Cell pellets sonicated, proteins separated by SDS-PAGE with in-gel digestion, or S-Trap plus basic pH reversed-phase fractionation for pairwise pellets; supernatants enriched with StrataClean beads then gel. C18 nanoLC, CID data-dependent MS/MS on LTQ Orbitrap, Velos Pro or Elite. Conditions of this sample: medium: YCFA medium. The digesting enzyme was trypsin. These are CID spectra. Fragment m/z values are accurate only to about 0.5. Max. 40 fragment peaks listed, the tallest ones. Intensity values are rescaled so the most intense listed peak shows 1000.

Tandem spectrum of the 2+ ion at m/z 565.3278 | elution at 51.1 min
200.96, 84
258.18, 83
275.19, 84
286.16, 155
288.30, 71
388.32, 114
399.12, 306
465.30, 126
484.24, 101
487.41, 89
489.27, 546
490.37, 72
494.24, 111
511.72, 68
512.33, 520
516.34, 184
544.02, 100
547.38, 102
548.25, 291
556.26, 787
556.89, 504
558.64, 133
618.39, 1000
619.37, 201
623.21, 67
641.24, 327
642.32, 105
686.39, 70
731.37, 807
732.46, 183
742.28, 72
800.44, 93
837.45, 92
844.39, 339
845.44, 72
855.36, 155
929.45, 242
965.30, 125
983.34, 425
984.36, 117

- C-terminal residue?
  K = lysine.

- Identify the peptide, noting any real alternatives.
  VGELLETIQK
Assignment confidence: 99%
Close rivals: none

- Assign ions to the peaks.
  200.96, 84 [?]
258.18, 83 [a3 or y2-NH3]
275.19, 84 [y2]
286.16, 155 [b3]
288.30, 71 [?]
388.32, 114 [y3]
399.12, 306 [b4]
465.30, 126 [?]
484.24, 101 [a5]
487.41, 89 [y8++]
489.27, 546 [y4]
490.37, 72 [y4 13C]
494.24, 111 [b5-H2O]
511.72, 68 [?]
512.33, 520 [b5]
516.34, 184 [?]
544.02, 100 [?]
547.38, 102 [?]
548.25, 291 [?]
556.26, 787 [p-H2O++]
556.89, 504 [?]
558.64, 133 [?]
618.39, 1000 [y5]
619.37, 201 [y5 13C]
623.21, 67 [b6-H2O]
641.24, 327 [b6]
642.32, 105 [b6 13C]
686.39, 70 [?]
731.37, 807 [y6]
732.46, 183 [y6 13C]
742.28, 72 [b7]
800.44, 93 [?]
837.45, 92 [b8-H2O]
844.39, 339 [y7]
845.44, 72 [y7 13C]
855.36, 155 [b8]
929.45, 242 [?]
965.30, 125 [?]
983.34, 425 [b9]
984.36, 117 [b9 13C]

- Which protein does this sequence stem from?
  Proline--tRNA ligase (proS, A0A1M5ZYE6, Butyrivibrio fibrisolvens), residues 382 to 391.

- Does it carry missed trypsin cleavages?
  No missed sites.

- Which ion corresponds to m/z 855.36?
  The ion b8 gives the peak at m/z 855.36; it corresponds to the first 8 residues (VGELLETI), charge 1+.

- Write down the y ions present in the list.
  y2, y3, y4, y5, y6, y7 and y8.